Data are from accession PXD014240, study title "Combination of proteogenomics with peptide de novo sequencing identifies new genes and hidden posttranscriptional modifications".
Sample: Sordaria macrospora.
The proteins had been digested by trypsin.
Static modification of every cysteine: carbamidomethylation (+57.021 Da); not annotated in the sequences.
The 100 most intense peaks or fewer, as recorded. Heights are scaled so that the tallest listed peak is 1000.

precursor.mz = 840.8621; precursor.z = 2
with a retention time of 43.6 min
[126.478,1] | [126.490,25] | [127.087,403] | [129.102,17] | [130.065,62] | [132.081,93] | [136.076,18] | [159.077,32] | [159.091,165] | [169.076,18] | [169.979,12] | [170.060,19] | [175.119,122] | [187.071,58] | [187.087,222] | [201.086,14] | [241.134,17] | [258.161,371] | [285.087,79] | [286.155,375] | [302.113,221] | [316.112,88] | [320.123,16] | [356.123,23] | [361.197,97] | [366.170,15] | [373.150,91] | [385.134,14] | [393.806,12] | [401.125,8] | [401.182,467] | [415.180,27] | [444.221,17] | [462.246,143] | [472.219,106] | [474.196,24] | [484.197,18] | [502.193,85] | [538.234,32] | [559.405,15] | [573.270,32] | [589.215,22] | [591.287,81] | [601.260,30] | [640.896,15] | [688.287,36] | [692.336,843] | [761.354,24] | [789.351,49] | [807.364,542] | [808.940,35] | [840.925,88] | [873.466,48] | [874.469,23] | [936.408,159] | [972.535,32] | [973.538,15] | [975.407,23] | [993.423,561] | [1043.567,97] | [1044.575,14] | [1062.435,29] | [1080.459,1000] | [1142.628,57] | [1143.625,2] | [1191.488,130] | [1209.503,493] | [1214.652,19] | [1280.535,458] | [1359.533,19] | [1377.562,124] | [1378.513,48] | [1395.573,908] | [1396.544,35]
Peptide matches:
  VWDAESGEN[Deamidated]TETWR	99%
Modified residues: deamidation on N9
Chemical formula: C72H101N19O28
Calculated mass: 1679.7063 Da
Precursor error: +2.0 ppm
Explained intensity: 81%
Bond coverage: 12 of 13
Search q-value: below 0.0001
Source protein: Anaphase-promoting complex subunit 4-like WD40 domain-containing protein (SMACR_06119, A0A8S8ZWC2)
Order taken from the database: V1-W2
Peak annotations: 159.077 = int DA-CO; 159.091 = imm(W); 175.119 = y1; 187.071 = int DA; 201.086 = int AE; 258.161 = a2; 286.155 = b2; 302.113 = int WD; 316.112 = int DAE; 361.197 = y2; 373.150 = int WDA; 401.182 = b3; 444.221 = a4; 462.246 = y3; 472.219 = b4; 502.193 = int WDAE; 573.270 = a5; 591.287 = y4; 601.260 = b5; 692.336 = y5; 789.351 = y6-H2O; 807.364 = y6; 936.408 = y7; 993.423 = y8; 1080.459 = y9; 1191.488 = y10-H2O; 1209.503 = y10; 1280.535 = y11; 1377.562 = y12-H2O; 1395.573 = y12